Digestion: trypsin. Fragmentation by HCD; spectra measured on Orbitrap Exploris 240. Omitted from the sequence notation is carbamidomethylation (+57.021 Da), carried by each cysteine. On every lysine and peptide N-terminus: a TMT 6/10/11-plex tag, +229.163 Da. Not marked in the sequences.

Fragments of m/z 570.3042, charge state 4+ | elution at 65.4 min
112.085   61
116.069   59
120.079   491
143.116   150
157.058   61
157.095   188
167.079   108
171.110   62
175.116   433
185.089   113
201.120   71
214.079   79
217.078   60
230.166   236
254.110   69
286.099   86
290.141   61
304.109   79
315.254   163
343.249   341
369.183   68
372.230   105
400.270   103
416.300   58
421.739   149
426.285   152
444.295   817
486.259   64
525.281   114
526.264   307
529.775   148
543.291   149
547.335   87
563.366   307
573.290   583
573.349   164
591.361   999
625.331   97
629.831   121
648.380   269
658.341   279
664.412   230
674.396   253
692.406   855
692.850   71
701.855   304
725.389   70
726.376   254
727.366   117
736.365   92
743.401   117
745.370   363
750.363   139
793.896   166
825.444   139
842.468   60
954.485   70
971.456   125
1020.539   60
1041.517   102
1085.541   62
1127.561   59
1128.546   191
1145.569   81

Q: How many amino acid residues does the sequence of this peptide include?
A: 19 residues in total.

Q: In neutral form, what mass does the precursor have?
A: 2277.188 Da; that is (m/z − 1.00728) times 4.

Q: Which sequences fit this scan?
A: ITFTPSSGISSEVTVPRDR (99%)

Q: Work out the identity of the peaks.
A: immonium R-NH3 (112.085), immonium F (120.079), GI-CO internal (143.116), PS-CO internal (157.095), PS-H2O internal (167.079), GI internal (171.110), y1 (175.116), PS internal (185.089), IS internal (201.120), SE internal (217.078), intact tag (230.166), SSE-H2O internal (286.099), y2 (290.141), SSE internal (304.109), a1 (315.254), b1 (343.249), PRD internal (369.183), a2 (416.300), y7²⁺ (421.739), b2-H2O (426.285), b2 (444.295), y8²⁺ (486.259), y4-H2O (525.281), y4-NH3 (526.264), y9²⁺ (529.775), y4 (543.291), a3 (563.366), y10²⁺ (573.290), b3-H2O (573.349), b3 (591.361), y5-NH3 (625.331), y11²⁺ (629.831), y12²⁺ (658.341), a4 (664.412), b4-H2O (674.396), b4 (692.406), y13-H2O²⁺ (692.850), y13²⁺ (701.855), y6-H2O (725.389), y6-NH3 (726.376), y14-H2O²⁺ (736.365), y6 (743.401), y14²⁺ (745.370), y15²⁺ (793.896), y7-NH3 (825.444), y7 (842.468), y8-NH3 (954.485), b8 (1020.539), y9-NH3 (1041.517), y10-H2O (1127.561), y10-NH3 (1128.546), y10 (1145.569)